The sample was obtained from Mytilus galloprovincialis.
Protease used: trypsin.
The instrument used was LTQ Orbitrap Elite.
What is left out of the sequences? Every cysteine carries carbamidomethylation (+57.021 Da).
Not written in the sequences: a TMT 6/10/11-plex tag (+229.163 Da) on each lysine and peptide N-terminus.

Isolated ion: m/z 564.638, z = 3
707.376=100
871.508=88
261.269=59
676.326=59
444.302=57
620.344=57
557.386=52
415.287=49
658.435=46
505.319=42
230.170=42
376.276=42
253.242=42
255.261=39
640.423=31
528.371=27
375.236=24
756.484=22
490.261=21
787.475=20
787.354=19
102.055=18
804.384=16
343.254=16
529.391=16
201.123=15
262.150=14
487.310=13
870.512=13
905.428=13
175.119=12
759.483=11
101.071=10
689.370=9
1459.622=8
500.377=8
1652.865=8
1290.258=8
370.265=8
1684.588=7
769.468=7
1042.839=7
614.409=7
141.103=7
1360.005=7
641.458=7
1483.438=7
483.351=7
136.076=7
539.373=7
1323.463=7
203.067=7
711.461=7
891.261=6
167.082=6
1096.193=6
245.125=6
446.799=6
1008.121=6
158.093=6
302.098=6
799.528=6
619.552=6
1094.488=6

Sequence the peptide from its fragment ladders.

Precursor m/z = 564.638, charge = 3+, neutral mass = 1690.892 Da.

y series, C-terminal end first, starting from the mass of water plus a proton (19.018):
y1 175.119: +156.101 = R
y2 262.150: +87.031 = S
y3 375.236: +113.086 = L/I
y4 490.261: +115.025 = D
y(n) 676.326: +186.065 = maybe W, or A + D, or E + G; order not shown
y(n) 804.384: +128.058 = Q
y(n) 905.428: +101.044 = T
From the last y ion to the intact peptide (MH+): 786.47 = unidentified residues

b ladder, read from the N-terminal end, beginning with a proton (1.007):
b1 343.254: +342.247 = L/I with the terminal +229.16
b2 444.302: +101.048 = T
b3 557.386: +113.084 = L/I
b4 658.435: +101.049 = T
b5 787.475: +129.040 = E

That gives LTLTETQ[gap 186.065]DLSR; these steps do not settle the rest. L stands for leucine or isoleucine, which have the same mass.

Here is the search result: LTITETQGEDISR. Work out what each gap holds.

186.065: GE, 186.064 by calculation
Its calculated mass is 1690.894 Da, and the precursor gives 1690.892.

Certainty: 0.99
Interpreted peaks: y1 at 175.119 | y2 at 262.150 | y3 at 375.236 | y4 at 490.261 | y6 at 676.326 | y7 at 804.384 | y8 at 905.428 | b1 at 343.254 | b2 at 444.302 | b3 at 557.386 | b4 at 658.435 | b5 at 787.475 | y1-17 at 158.093 | y2-17 at 245.125 | y7-17 at 787.354 | b3-18 at 539.373 | b4-18 at 640.423 | b5-18 at 769.468 | b6-18 at 870.512 | a3 at 529.391 | a5 at 759.483 | internal GED at 302.098 | immonium Q at 101.071 | immonium E at 102.055 | intact tag at 230.170